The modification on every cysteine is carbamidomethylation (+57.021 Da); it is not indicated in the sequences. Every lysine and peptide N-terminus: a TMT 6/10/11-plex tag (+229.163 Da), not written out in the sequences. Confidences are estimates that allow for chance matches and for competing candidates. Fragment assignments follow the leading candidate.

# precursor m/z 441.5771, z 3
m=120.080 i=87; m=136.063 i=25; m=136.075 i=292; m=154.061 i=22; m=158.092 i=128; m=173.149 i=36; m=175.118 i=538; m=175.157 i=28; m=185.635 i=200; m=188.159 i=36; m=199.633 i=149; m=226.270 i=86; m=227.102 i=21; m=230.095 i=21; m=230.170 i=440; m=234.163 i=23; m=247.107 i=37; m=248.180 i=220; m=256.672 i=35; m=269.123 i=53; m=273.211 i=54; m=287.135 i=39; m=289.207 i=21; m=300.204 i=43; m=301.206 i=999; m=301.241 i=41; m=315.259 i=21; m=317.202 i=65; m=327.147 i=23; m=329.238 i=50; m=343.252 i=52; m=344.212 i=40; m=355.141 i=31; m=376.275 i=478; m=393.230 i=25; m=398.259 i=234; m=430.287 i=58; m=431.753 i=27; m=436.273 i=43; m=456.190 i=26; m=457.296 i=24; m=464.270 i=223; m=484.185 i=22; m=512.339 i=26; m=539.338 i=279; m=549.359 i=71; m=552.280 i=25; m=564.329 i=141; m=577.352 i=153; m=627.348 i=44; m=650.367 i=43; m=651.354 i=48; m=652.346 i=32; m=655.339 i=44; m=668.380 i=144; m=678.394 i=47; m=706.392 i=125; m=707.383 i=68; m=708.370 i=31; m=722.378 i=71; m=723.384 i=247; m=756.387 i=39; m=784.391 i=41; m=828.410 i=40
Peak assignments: 136.08 [Imm-Y] | 230.17 [whole tag] | 273.21 [a1] | 301.21 [b1] | 355.14 [PPC internal] | 376.28 [y1] | 398.26 [b2] | 484.19 [PPCE internal] | 539.34 [y2] | 627.35 [a4] | 650.37 [y3-H2O] | 651.35 [y3-NH3] | 655.34 [b4] | 668.38 [y3] | 756.39 [a5] | 784.39 [b5] | 828.41 [y4]
Likeliest peptide: APPCEYK, 99%
Modifications: only the fixed ones; Elemental formula: C54[13C]8H97N11[15N]2O16S; Theoretical neutral mass: 1321.7106 Da; Protein match: DNA-dependent protein kinase catalytic subunit (PRKDC, P78527); Observed mass: 1321.709 Da

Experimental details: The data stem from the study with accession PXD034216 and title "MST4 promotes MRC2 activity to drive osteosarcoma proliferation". The sample is from Homo sapiens. Sample details: strain: SaOS-2; material: osteosarcoma cells; tmt mix: MST4 overexpression and empty vector control, three replicates each. The proteins were cleaved with trypsin. The mass spectrometer used was Orbitrap Fusion, with HCD as the fragmentation method.